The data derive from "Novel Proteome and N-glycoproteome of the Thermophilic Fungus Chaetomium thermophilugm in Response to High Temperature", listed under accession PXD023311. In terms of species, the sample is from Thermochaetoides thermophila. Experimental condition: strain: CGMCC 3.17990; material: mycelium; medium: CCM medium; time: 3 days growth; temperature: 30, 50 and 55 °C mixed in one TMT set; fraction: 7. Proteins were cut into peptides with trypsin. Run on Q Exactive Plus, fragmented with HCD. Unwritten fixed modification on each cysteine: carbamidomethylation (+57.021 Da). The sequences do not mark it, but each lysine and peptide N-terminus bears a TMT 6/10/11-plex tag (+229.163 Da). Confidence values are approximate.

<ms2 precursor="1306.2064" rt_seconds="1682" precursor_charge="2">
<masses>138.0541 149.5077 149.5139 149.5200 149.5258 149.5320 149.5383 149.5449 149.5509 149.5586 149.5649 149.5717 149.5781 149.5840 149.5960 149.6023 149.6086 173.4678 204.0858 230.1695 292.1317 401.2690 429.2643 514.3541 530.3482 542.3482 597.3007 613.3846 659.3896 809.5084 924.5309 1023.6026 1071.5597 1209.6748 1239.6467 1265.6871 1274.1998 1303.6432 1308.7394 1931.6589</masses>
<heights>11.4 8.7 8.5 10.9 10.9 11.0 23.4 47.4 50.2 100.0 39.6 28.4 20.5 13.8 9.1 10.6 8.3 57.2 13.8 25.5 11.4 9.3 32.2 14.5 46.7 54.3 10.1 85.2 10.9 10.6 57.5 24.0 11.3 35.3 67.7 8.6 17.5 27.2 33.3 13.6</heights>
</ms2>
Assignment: AGAIAPVDVWVPAGNTGM[Oxidation]EPGK
Conf.: fairly high
Modified residues: oxidation on M18
Precursor error: +3.9 ppm
Explained intensity: 53%
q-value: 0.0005
Source protein: 60S acidic ribosomal protein P0 (CTHT_0067070, G0SGP3)
Taxon: Chaetomium thermophilum
Observed mass: 2610.398 Da
Order taken from the database: A1-A3, P6-V7, P12-M18, P20-K22
Peak assignments: 530.3482 = y3 +PGK | 659.3896 = y4 +E | 1303.6432 = y11 | 429.2643 = b3 +AGA | 542.3482 = b4 +I | 613.3846 = b5 +A | 809.5084 = b7 +PV | 924.5309 = b8 +D | 1023.6026 = b9 +V | 1209.6748 = b10 +W | 1308.7394 = b11 +V | 1071.5597 = y9-CH4SO | 1239.6467 = y11-CH4SO | 401.2690 = a3 | 514.3541 = a4 | 1274.1998 = p-CH4SO++ | 597.3007 = int. PVDVW | 230.1695 = tag ion